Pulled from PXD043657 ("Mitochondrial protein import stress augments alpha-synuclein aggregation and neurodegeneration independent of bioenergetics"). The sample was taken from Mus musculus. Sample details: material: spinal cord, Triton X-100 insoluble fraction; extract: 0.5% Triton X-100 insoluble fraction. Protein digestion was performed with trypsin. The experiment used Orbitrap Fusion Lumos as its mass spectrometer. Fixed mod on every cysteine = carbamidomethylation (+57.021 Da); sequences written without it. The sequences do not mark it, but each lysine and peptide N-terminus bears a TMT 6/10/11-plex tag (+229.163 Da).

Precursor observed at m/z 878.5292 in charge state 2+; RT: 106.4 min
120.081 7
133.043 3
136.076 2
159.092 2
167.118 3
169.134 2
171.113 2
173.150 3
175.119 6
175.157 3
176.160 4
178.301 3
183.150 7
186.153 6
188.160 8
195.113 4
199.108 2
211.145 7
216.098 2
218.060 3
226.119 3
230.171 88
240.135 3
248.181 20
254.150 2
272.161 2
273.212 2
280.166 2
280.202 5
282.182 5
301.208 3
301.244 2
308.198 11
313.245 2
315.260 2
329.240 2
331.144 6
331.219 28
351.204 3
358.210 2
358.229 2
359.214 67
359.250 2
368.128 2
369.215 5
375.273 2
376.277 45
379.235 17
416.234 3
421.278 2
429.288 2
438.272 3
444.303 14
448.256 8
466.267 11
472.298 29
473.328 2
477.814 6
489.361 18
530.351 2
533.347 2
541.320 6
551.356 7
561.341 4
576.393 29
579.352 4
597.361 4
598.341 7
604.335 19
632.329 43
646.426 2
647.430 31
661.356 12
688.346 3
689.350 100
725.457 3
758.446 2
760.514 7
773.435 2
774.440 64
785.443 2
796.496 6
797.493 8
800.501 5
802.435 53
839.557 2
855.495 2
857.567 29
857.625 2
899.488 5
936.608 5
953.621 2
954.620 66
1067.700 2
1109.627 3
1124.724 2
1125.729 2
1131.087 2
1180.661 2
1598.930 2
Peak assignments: 376.277 (y1), 489.361 (y2), 576.393 (y3), 647.430 (y4), 760.514 (y5), 857.567 (y6), 429.288 (y6++), 954.620 (y7), 477.814 (y7++), 1067.700 (y8), 1124.724 (y9), 359.214 (b1), 472.298 (b2), 632.329 (b3), 689.350 (b4), 802.435 (b5), 899.488 (b6), 1109.627 (b8), 1180.661 (b9), 359.250 (y1-NH3), 839.557 (y6-H2O), 936.608 (y7-H2O), 331.219 (a1), 444.303 (a2), 604.335 (a3), 661.356 (a4), 774.440 (a5), 167.118 (internal PP-CO), 171.113 (internal GL), 183.150 (internal LP-CO), 195.113 (internal PP), 211.145 (internal LP), 218.060 (internal CG), 254.150 (internal IAS-H2O), 272.161 (internal IAS), 282.182 (internal PIA), 308.198 (internal LPP), 331.144 (internal LCG), 369.215 (internal PIAS), 379.235 (internal PPIA), 466.267 (internal PPIAS), 579.352 (internal PPIASL), 133.043 (imm(C(cam))), 230.171 (intact tag)
Match: ELCGLPPIASLK (confidence 0.99)
Modifications: only the fixed ones | Precursor mass error: +3.9 ppm | Explained intensity: 81% | Cleavages seen: 11 of 11 | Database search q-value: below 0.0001 | Protein: Inactive phospholipase C-like protein 1 (Plcl1, Q3USB7) | Protein positions: 914-925 | Taxon: Mus musculus | Order not shown by the fragments: none